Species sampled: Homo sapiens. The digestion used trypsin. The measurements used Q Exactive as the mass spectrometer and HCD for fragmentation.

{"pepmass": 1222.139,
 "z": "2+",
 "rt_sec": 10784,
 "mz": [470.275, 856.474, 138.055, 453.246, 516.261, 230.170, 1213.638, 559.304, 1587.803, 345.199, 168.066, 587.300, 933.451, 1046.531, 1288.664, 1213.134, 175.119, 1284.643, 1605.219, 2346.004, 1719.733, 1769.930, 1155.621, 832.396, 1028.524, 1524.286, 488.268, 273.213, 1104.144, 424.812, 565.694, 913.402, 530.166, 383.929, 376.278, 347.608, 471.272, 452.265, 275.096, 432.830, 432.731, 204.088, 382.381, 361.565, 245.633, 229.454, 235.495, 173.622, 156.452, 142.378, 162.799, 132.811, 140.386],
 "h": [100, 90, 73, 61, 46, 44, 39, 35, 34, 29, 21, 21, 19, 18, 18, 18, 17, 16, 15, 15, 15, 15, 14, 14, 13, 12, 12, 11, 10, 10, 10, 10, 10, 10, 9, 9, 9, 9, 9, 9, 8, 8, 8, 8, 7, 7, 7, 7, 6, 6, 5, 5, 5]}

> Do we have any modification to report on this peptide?
Yes. Mods: a TMT 6/10/11-plex tag on the N-terminus and carbamidomethylation on C15.

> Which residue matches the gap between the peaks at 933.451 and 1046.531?
The gap comes to 113.080. The residue that fits is leucine or isoleucine (L/I), residue mass 113.084.

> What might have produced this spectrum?
* (tmt)-DGNASGTTLLEALDC(cam)ILPPTR - 99%

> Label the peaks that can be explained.
m/z 175.119: y1
m/z 230.170: whole tag
m/z 345.199: b1
m/z 452.265: y4-H2O
m/z 453.246: y4-NH3
m/z 470.275: y4
m/z 488.268: a3
m/z 516.261: b3
m/z 559.304: a4
m/z 587.300: b4
m/z 832.396: b7
m/z 856.474: y7
m/z 933.451: b8
m/z 1028.524: b9-H2O
m/z 1046.531: b9
m/z 1155.621: y10
m/z 1213.134: precursor-H2O²⁺
m/z 1213.638: precursor-NH3²⁺
m/z 1284.643: y11
m/z 1288.664: b11
m/z 1587.803: b14
m/z 1769.930: y16

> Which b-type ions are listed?
b1, b3, b4, b7, b8, b9, b11 and b14.

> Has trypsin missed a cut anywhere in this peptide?
Missed cleavages: none.